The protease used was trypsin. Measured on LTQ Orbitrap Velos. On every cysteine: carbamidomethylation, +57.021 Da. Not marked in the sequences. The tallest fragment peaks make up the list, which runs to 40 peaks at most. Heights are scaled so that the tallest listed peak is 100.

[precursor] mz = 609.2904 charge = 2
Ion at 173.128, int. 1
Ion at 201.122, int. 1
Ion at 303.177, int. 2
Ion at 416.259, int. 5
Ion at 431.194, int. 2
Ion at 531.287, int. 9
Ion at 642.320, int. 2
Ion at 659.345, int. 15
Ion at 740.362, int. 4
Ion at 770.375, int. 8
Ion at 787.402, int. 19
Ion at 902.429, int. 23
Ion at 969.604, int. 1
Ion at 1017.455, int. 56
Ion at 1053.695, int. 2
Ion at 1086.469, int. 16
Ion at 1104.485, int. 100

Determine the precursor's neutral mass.
The expression (m/z − 1.00728) × 2 evaluates to 1216.566 Da.

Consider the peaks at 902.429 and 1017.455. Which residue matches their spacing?
The gap is 115.026, which matches aspartate (D), residue mass 115.027.

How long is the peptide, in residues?
Peptide length = 10 residues.

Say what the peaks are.
y2+ (303.177) | y3+ (416.259) | y4+ (531.287) | y5+ (659.345) | y6+ (787.402) | y7+ (902.429) | y8+ (1017.455) | y9+ (1104.485) | b2+ (201.122) | y5-NH3+ (642.320) | y6-NH3+ (770.375) | y9-H2O+ (1086.469) | a2+ (173.128)

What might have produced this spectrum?
#1 ISDDQQDIQR - 99%

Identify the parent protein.
Ribulose bisphosphate carboxylase/oxygenase activase, chloroplastic (LOC112290569, A9RES5), residues 77 to 86 (not unique: other genes encoding it, 4).